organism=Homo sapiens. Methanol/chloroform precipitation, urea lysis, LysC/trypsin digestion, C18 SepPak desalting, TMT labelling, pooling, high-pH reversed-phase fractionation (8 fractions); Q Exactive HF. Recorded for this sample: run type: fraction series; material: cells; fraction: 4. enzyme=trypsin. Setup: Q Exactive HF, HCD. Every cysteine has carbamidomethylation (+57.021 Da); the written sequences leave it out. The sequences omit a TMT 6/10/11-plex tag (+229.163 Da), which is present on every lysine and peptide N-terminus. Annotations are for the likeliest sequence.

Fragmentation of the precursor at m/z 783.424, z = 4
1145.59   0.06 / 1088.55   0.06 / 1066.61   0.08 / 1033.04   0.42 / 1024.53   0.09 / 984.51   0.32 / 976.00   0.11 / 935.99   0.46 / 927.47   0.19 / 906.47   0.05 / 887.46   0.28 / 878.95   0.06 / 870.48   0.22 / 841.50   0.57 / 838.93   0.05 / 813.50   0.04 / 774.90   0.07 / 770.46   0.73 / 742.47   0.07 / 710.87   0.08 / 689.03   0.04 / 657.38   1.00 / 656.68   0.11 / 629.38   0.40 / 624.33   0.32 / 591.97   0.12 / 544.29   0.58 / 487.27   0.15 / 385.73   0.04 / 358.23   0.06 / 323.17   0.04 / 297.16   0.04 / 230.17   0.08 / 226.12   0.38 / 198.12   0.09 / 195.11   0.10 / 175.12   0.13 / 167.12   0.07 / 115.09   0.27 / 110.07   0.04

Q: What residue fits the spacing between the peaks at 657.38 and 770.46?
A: Observed 113.08, residue mass 113.08, matched to leucine or isoleucine (L/I).

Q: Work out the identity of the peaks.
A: 110.07 Imm-H, 167.12 internal PP-CO, 175.12 y1, 195.11 internal PP, 198.12 internal PQ-CO, 226.12 internal PQ, 230.17 whole tag, 297.16 internal APQ, 323.17 internal PQP, 358.23 b2, 487.27 b3, 544.29 b4, 591.97 y17³⁺, 624.33 y18³⁺, 629.38 a5, 656.68 y19³⁺, 657.38 b5, 689.03 y20³⁺, 710.87 y14²⁺, 742.47 a6, 770.46 b6, 774.90 y15²⁺, 813.50 a7, 838.93 y16²⁺, 841.50 b7, 870.48 y10, 878.95 y17-NH3²⁺, 887.46 y17²⁺, 927.47 y18-NH3²⁺, 935.99 y18²⁺, 976.00 y19-NH3²⁺, 984.51 y19²⁺, 1024.53 y20-NH3²⁺, 1033.04 y20²⁺, 1066.61 b9, 1088.55 y21-NH3²⁺, 1145.59 y22²⁺

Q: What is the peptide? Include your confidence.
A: GAEGILAPQPPPPQQHQERPGAAAIGSAR, 0.99

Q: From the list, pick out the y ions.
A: y1, y10, y14, y15, y16, y17, y18, y19, y20 and y22.

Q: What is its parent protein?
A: Ataxin-2-like protein (ATXN2L, Q8WWM7), residues 72 to 100.

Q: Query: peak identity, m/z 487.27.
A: You are looking at b3 at m/z 487.27, which corresponds to the first 3 residues (GAE), charge 1+.

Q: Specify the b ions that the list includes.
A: b2, b3, b4, b5, b6, b7 and b9.